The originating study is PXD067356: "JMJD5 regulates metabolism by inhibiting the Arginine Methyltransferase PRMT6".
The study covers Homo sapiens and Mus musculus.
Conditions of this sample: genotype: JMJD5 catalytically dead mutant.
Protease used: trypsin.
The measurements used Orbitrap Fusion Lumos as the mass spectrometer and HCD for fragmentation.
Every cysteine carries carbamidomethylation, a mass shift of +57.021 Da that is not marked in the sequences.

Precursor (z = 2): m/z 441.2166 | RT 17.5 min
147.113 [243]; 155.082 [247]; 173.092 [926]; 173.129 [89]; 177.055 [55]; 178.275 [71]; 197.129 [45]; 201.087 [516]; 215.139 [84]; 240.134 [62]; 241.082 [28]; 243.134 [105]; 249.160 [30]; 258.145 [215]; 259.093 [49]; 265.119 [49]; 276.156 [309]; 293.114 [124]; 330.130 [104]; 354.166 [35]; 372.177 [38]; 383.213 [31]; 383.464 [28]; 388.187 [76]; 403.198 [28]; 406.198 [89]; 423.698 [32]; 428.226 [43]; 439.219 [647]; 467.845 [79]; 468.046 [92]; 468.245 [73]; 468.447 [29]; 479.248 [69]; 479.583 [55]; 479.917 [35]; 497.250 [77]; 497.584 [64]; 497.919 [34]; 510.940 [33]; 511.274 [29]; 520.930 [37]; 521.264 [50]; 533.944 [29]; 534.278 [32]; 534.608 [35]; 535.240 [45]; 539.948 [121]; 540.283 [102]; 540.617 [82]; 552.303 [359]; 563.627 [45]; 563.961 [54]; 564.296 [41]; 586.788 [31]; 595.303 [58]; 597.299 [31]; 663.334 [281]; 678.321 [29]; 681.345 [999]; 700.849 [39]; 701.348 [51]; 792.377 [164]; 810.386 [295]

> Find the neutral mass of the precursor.
880.419 Da, which is the difference m/z − 1.00728 multiplied by 2.

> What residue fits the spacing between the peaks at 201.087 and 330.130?
With a residue mass of 129.043, glutamate (E) matches the gap of 129.043.

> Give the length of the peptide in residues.
The peptide is 7 residues long.

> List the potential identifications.
AEELYEK
Est. probability: 99%

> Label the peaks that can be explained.
147.113 = y1, 276.156 = y2, 439.219 = y3, 552.303 = y4, 681.345 = y5, 810.386 = y6, 201.087 = b2, 330.130 = b3, 258.145 = y2-H2O, 663.334 = y5-H2O, 792.377 = y6-H2O, 173.092 = a2, 215.139 = internal EL-CO, 241.082 = internal EE-H2O, 243.134 = internal EL, 259.093 = internal EE, 265.119 = internal YE-CO, 293.114 = internal YE, 354.166 = internal EEL-H2O, 372.177 = internal EEL, 388.187 = internal ELY-H2O, 406.198 = internal ELY, 535.240 = internal EELY

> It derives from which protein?
Ankyrin repeat domain-containing protein 62 (ANKRD62, A6NC57, Homo sapiens), residues 498 to 504.

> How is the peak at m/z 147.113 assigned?
Ion: y1. m/z: 147.113. Corresponds to the last residue (K), charge 1+.

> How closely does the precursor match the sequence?
m/z (calc) = 441.2162; error = +0.9 ppm.

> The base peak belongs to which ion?
The annotation at m/z 681.345 is y5, which stands for the last 5 residues (ELYEK), charge 1+.